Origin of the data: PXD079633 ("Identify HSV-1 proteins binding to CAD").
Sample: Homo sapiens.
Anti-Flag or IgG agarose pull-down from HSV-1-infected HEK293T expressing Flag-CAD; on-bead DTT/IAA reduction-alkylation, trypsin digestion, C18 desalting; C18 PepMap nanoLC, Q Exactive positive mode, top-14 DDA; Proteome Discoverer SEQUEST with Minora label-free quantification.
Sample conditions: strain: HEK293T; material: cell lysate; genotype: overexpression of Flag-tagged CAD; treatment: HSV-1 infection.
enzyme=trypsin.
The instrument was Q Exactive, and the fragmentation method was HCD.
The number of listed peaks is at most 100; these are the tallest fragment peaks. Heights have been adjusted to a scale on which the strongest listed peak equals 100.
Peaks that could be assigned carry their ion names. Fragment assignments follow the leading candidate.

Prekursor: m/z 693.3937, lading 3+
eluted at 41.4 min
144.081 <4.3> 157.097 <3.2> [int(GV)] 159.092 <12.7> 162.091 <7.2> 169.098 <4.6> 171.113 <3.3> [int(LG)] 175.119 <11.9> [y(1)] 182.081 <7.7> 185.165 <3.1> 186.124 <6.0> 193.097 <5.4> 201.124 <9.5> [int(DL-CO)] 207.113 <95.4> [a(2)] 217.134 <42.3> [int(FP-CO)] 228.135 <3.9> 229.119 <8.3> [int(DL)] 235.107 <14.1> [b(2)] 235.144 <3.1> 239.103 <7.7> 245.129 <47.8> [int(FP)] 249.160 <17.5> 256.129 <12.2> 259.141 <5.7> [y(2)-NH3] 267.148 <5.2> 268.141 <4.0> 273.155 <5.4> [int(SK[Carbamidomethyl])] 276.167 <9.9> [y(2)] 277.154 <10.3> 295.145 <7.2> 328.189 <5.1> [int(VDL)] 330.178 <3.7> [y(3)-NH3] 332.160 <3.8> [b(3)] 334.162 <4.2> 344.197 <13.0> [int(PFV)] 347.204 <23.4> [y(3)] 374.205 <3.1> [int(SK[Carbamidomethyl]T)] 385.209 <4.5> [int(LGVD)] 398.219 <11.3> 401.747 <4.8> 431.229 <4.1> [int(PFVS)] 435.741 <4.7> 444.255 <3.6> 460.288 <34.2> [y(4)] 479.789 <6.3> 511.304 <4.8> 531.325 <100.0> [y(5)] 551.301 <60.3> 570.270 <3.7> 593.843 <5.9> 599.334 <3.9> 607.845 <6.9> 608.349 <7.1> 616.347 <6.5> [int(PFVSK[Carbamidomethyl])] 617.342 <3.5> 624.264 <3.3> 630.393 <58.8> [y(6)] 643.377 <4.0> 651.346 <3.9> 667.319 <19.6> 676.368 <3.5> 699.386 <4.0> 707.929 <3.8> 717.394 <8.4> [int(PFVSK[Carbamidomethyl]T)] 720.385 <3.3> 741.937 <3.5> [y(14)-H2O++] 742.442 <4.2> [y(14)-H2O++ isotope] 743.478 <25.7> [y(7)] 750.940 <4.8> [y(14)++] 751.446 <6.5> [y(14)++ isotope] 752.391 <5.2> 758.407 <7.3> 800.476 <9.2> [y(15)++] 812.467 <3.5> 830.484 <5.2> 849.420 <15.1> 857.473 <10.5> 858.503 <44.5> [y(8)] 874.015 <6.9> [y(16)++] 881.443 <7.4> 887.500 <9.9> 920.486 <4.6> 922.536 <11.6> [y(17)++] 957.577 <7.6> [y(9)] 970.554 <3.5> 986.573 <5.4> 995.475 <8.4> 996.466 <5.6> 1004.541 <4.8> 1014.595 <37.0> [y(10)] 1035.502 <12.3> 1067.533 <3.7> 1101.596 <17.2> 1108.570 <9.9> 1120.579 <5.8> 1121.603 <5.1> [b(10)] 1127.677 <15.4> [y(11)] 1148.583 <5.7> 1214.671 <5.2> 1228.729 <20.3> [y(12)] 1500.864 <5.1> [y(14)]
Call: SFPFVSK[Carbamidomethyl]TLGVDLVALATR (medium, 75%)
Neutral mass: 2077.159 Da